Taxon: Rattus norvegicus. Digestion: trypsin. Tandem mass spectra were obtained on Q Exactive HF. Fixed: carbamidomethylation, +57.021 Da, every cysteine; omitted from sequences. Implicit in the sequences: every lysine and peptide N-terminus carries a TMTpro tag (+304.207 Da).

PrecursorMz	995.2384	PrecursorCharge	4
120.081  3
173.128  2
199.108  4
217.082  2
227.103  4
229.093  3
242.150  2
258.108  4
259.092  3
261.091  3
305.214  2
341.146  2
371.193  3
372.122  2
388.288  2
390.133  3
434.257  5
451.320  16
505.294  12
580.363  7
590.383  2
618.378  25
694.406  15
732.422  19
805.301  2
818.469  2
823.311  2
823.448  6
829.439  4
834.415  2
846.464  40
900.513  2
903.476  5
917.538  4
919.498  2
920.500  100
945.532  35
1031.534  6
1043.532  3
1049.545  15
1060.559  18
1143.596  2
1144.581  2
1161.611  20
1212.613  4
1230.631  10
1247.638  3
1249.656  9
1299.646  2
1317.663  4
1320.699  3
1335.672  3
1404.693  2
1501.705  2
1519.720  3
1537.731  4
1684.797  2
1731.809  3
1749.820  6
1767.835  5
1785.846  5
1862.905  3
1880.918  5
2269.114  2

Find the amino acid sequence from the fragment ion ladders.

Since the precursor at m/z 995.2384 has charge 4+, its neutral mass is 3976.924 Da.

y-ion ladder, read starting at the C-terminus, from H2O plus a proton (19.018):
y1 451.320: +432.302 = K(+304.21)
y2 580.363: +129.043 = E
y3 694.406: +114.043 = N
y4 823.448: +129.042 = E
y5 920.500: +97.052 = P
y6 1049.545: +129.045 = E
y8 1249.656: +200.111 = possibly L/I + S, or T + V (order not shown)
y9 1320.699: +71.043 = A
From: last y ion; to: whole peptide (MH+); difference: 2657.23 = an unresolved gap

The b-ion series, read from the N-terminus, with a start of 1.007 (one proton):
b1 434.257: +433.250 = E with the terminal +304.21
b2 505.294: +71.037 = A
b3 618.378: +113.084 = L/I
b4 732.422: +114.044 = N
b5 846.464: +114.042 = N
b6 945.532: +99.068 = V
b7 1060.559: +115.027 = D
b8 1161.611: +101.052 = T
b10 1335.672: +174.061 = tentatively S + S
b12 1537.731: +202.059 = possibly A + M, or D + S (order not shown)
b13 1684.797: +147.066 = F
b14 1785.846: +101.049 = T
b 2269.114: +483.268 = an unresolved gap

Joining the ladders at b 2269.114 and y 1320.699: 389.13 = an unresolved gap

From these steps alone: EALNNVDT[gap 174.061][gap 202.059]FT[gap 483.268][gap 389.13]A[gap 200.111]EPENEK. L = Leu or Ile.

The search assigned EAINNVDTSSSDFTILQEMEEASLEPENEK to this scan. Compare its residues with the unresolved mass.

174.061 Da is SS, whose residues add up to 174.064.
202.059 Da is SD, whose residues add up to 202.059.
483.268 Da is ILQE, whose residues add up to 483.269.
389.13 Da is MEE, whose residues add up to 389.126.
200.111 Da is SL, whose residues add up to 200.116.
Calculated mass 3976.923 Da; observed 3976.924 Da.

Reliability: almost certain, 99%
Identified fragments:
immonium F: 120.08
EP-CO internal: 199.11
DT internal: 217.08
EP internal: 227.10
NN internal: 229.09
LQ internal: 242.15
QE internal: 258.11
EE internal: 259.09
EM internal: 261.09
intact tag: 305.21
PEN internal: 341.15
LQE internal: 371.19
EME-H2O internal: 372.12
EME internal: 390.13
b(1): 434.26
y(1): 451.32
b(2): 505.29
y(2): 580.36
a(3): 590.38
b(3): 618.38
y(3): 694.41
b(4): 732.42
a(5): 818.47
y(4): 823.45
b(5)-NH3: 829.44
b(5): 846.46
y(5)-NH3: 903.48
a(6): 917.54
y(5): 920.50
b(6): 945.53
y(6)-H2O: 1031.53
b(7)-NH3: 1043.53
y(6): 1049.55
b(7): 1060.56
b(8)-H2O: 1143.60
b(8)-NH3: 1144.58
b(8): 1161.61
b(9)-H2O: 1230.63
y(8): 1249.66
b(10)-H2O: 1317.66
y(9): 1320.70
b(10): 1335.67
b(11)-H2O: 1404.69
b(12)-H2O: 1519.72
b(12): 1537.73
b(13): 1684.80
b(14)-H2O: 1767.84
b(14): 1785.85
b(15)-H2O: 1880.92
b(18): 2269.11